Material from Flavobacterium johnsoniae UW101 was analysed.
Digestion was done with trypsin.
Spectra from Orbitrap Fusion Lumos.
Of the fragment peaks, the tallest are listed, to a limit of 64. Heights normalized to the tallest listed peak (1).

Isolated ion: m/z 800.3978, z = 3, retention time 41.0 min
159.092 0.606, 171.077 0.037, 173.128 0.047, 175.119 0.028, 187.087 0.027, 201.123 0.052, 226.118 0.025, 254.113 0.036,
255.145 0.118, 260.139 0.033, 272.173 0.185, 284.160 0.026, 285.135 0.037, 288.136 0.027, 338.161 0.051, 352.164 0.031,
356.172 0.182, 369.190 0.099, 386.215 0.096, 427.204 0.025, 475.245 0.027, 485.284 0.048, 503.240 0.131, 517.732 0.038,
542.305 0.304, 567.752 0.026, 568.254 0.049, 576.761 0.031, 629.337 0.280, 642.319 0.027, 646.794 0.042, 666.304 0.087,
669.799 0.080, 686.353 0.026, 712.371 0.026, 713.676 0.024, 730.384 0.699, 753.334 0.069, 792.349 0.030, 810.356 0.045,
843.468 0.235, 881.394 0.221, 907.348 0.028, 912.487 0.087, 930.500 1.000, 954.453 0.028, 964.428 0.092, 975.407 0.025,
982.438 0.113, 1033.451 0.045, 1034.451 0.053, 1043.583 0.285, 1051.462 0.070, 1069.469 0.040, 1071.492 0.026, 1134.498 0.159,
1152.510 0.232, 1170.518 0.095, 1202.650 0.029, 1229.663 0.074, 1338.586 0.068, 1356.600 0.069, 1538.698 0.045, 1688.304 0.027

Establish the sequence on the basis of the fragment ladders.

Taking the precursor at m/z 800.3978 with its charge of 3+, we get a neutral mass of 2398.172 Da.

Here is the y series, read from the C-terminus and starting from water plus a proton (19.018):
y1 175.119: +156.101 = R
y2 272.173: +97.054 = P
y3 386.215: +114.042 = N
y4 485.284: +99.069 = V
y5 542.305: +57.021 = G
y6 629.337: +87.032 = S
y7 730.384: +101.047 = T
y8 843.468: +113.084 = L/I
y9 930.500: +87.032 = S
y10 1043.583: +113.083 = L/I
y11 1229.663: +186.080 = W
From the last y ion to the whole peptide (MH+): 1169.52 = residues not identified by this step

b ladder from the N-terminus, baseline proton = 1.007:
b? 356.172: +355.165 = residues not identified by this step
b? 503.240: +147.068 = F
b? 666.304: +163.064 = Y
b? 753.334: +87.030 = S
b? 810.356: +57.022 = G
b? 881.394: +71.038 = A
b? 982.438: +101.044 = T
b? 1069.469: +87.031 = S
b? 1170.518: +101.049 = T
b? 1356.600: +186.082 = W

Together the steps give {355.165}FYSGATSTWLSLTSGVNPR, with each open stretch written as its mass. Each L may be isoleucine.

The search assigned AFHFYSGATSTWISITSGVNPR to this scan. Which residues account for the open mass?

The gap of 355.165 is AFH, calculated 355.164.
Calculated mass 2398.171 Da; observed 2398.172 Da.

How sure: very high
Fragment annotation: 159.092: immonium W; 173.128: internal-IS-CO; 175.119: y1+; 201.123: internal-IS; 255.145: y2-NH3+; 260.139: internal-TW-CO; 272.173: y2+; 285.135: internal-FH; 288.136: internal-TW; 338.161: b3-H2O+; 356.172: b3+; 369.190: y3-NH3+; 386.215: y3+; 475.245: a4+; 485.284: y4+; 503.240: b4+; 542.305: y5+; 576.761: b11-H2O++; 629.337: y6+; 666.304: b5+; 669.799: b12-H2O++; 712.371: y7-H2O+; 730.384: y7+; 753.334: b6+; 792.349: b7-H2O+; 810.356: b7+; 843.468: y8+; 881.394: b8+; 912.487: y9-H2O+; 930.500: y9+; 954.453: a9+; 964.428: b9-H2O+; 982.438: b9+; 1043.583: y10+; 1051.462: b10-H2O+; 1069.469: b10+; 1152.510: b11-H2O+; 1170.518: b11+; 1229.663: y11+; 1338.586: b12-H2O+; 1356.600: b12+; 1538.698: b14-H2O+